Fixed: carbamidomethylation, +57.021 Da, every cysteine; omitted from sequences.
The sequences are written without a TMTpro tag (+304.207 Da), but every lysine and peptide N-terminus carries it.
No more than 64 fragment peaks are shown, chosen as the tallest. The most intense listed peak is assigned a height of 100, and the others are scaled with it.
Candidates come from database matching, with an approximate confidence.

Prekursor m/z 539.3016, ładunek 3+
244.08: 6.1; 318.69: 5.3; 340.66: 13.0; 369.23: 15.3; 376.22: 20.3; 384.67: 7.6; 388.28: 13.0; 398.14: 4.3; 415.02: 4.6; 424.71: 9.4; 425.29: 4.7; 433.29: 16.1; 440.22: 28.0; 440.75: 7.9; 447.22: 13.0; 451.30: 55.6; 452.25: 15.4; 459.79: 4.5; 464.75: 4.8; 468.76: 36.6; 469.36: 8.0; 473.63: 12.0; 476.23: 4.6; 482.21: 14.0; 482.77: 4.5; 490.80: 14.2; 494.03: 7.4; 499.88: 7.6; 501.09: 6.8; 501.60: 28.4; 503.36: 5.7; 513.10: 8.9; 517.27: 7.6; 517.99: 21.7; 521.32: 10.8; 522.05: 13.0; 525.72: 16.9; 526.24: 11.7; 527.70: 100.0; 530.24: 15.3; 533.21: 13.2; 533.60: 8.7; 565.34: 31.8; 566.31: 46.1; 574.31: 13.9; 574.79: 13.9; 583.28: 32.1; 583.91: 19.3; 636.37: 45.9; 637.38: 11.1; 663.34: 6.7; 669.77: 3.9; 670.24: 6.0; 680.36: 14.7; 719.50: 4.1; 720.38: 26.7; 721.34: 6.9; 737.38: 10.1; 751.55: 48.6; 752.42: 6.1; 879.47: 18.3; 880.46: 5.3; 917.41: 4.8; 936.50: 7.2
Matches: {"FIADQGNDK": 0.99}
Molecular formula: C59[13C]14H116N14[15N]4O22
Mass error: -2.0 ppm
Intensity explained: 54%
Cleavages seen: 7 of 8
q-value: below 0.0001
Protein match: ABC transport protein BldKB (KY5_5222c, A0A291QEL2)
Taxon: Streptomyces formicae
Explained peaks: 451.30 = y1; 566.31 = y2; 680.36 = y3; 340.66 = y3 2+; 737.38 = y4; 369.23 = y4 2+; 490.80 = y6 2+; 565.34 = b2; 636.37 = b3; 751.55 = b4; 376.22 = b4 2+; 879.47 = b5; 440.22 = b5 2+; 936.50 = b6; 468.76 = b6 2+; 525.72 = b7 2+; 663.34 = y3-NH3; 720.38 = y4-NH3; 459.79 = b6-H2O 2+; 433.29 = y5 2+ or y1-H2O; 583.28 = b8 2+ or y8 2+; 533.60 = parent-H2O 3+; 637.38 = b3 13C; 721.34 = y4-NH3 13C; 752.42 = b4 13C; 880.46 = b5 13C

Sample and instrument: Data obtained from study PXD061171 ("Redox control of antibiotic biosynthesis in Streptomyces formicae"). The biological source of the sample is Streptomyces formicae. Recorded for this sample: material: whole-cell biomass; medium: SFM agar; time: 5 days growth. Digestion was done with trypsin. Acquisition details: instrument Orbitrap Eclipse, fragmentation CID. Fragment m/z values are accurate only to about 0.5.